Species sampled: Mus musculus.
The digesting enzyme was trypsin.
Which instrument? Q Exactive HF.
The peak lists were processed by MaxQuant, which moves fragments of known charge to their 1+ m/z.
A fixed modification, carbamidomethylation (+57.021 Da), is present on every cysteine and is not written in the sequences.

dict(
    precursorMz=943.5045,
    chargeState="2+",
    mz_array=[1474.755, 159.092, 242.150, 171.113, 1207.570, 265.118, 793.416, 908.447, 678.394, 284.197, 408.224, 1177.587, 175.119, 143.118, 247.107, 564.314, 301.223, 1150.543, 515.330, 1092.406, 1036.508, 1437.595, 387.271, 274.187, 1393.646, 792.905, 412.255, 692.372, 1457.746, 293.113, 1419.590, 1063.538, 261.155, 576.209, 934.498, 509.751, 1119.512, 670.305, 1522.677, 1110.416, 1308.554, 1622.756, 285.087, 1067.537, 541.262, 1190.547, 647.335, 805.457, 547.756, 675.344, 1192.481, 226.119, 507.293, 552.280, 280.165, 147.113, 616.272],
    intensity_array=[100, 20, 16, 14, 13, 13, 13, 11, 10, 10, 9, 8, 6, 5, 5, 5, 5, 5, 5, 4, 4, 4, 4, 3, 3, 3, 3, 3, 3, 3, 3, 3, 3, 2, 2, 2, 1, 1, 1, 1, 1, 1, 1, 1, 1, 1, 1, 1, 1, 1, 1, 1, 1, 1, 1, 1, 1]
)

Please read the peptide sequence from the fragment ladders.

The precursor m/z of 943.5045 at charge 2+ translates to a neutral mass of 1884.994 Da.

y ladder (C-terminus first), start = water + proton (19.018):
y1 147.113: +128.095 = K
y2 261.155: +114.042 = N
y3 408.224: +147.069 = F
y4 507.293: +99.069 = V
y5 564.314: +57.021 = G
y6 692.372: +128.058 = Q
y7 805.457: +113.085 = L/I
y8 934.498: +129.041 = E
y9 1063.538: +129.040 = E
y10 1177.587: +114.049 = N
y ion 1474.755: +297.168 = a stretch of undetermined residues
From: last y ion; to: whole peptide (MH+); difference: 411.25 = a stretch of undetermined residues

b series, N-terminal residue first, counted from a proton (1.007):
b2 171.113: +170.106 = perhaps A + V, or G + L/I (order unknown)
b3 284.197: +113.084 = L/I
b4 412.255: +128.058 = Q

Result: [gap 170.106]LQ[gap 297.168]NEELQGVFNK, incomplete where a mass is shown. L is written for L/I.

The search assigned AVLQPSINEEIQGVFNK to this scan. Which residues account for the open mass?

- AV: calculated 170.106, observed 170.106
- PSI: calculated 297.169, observed 297.168
Its calculated mass is 1884.995 Da, and the precursor gives 1884.994.

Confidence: secure
Ion assignments: 143.118: a2 | 147.113: y1 | 171.113: b2 | 226.119: QP internal | 242.150: LQ internal | 261.155: y2 | 284.197: b3 | 408.224: y3 | 412.255: b4 | 507.293: y4 | 541.262: PSINE internal | 564.314: y5 | 670.305: PSINEE internal | 675.344: y6-NH3 | 692.372: y6 | 792.905: y14-H2O^2 | 805.457: y7 | 934.498: y8 | 1063.538: y9 | 1177.587: y10 | 1474.755: y13